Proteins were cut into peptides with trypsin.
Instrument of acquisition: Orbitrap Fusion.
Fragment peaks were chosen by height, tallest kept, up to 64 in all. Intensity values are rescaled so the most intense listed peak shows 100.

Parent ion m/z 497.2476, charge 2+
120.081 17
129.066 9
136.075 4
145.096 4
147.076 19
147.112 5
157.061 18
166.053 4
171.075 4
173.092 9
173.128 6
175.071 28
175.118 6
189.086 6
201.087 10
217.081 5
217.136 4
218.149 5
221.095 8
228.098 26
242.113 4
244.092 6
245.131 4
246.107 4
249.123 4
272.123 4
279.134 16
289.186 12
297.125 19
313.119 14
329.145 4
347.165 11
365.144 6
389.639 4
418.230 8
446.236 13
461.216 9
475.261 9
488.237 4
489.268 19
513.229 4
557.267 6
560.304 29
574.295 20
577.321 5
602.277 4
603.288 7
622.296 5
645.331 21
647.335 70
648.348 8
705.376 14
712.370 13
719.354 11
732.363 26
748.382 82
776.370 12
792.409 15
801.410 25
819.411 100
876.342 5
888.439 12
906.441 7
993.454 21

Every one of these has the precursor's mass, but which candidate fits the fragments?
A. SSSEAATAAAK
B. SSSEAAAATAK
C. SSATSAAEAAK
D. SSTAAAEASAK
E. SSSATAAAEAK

Candidate C, SSATSAAEAAK. Number of matched b and y ions: 6 for A, 5 for B, 12 for C, 6 for D and 8 for E.

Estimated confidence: 99%
Peak labels: 147.11 = y1; 218.15 = y2; 289.19 = y3; 418.23 = y4; 489.27 = y5; 560.30 = y6; 647.34 = y7; 748.38 = y8; 819.41 = y9; 906.44 = y10; 175.07 = b2; 246.11 = b3; 801.41 = y9-H2O; 888.44 = y10-H2O; 157.06 = b2-H2O; 228.10 = b3-H2O; 329.15 = b4-H2O; 147.08 = a2; 488.24 = precursor-H2O²⁺; 145.10 = internal-AT-CO; 171.08 = internal-TS-H2O; 173.09 = internal-AT; 189.09 = internal-TS; 201.09 = internal-AE; 272.12 = internal-AAE